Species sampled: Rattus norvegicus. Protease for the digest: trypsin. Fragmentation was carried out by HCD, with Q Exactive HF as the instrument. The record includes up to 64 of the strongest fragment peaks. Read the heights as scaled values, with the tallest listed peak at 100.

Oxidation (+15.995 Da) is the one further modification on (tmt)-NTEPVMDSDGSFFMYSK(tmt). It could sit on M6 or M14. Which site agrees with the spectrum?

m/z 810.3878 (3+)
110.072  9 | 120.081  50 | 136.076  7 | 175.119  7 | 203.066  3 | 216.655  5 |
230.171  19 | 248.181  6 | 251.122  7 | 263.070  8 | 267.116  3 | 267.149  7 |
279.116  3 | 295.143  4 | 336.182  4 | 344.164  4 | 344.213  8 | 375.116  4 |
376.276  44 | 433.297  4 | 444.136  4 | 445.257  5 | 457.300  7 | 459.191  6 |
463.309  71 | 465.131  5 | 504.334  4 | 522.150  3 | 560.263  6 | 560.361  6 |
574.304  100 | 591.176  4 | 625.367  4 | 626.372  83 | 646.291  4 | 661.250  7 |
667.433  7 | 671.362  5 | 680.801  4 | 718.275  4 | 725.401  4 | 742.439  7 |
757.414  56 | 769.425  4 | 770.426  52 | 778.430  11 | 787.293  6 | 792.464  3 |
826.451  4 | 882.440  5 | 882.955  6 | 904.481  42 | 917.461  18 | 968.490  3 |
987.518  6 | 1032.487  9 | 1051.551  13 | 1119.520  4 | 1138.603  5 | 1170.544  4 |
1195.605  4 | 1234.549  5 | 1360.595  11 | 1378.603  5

Site assignment: M6 ((tmt)-NTEPVM(ox)DSDGSFFMYSK(tmt)). Modification at M6 explains y4 at 757.414, y5 at 904.481 and b6 at 917.461; modification at M14 does not.

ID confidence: very high
Annotated peaks: 376.276 -> y1; 463.309 -> y2; 626.372 -> y3; 757.414 -> y4; 904.481 -> y5; 1051.551 -> y6; 1195.605 -> y8; 344.213 -> b1; 445.257 -> b2; 574.304 -> b3; 671.362 -> b4; 770.426 -> b5; 917.461 -> b6; 1032.487 -> b7; 1119.520 -> b8; 1234.549 -> b9; 1378.603 -> b11; 968.490 -> b7-CH4SO; 1170.544 -> b9-CH4SO; 1360.595 -> b11-H2O; 203.066 -> internal DS; 251.122 -> internal FM-CO; 263.070 -> internal M(ox)D; 267.149 -> internal FF-CO; 279.116 -> internal FM; 295.143 -> internal FF; 344.164 -> internal PVM(ox); 375.116 -> internal DSDG; 459.191 -> internal PVM(ox)D; 465.131 -> internal M(ox)DSD; 661.250 -> internal PVM(ox)DSD; 120.081 -> imm. F; 136.076 -> imm. Y; 230.171 -> whole tag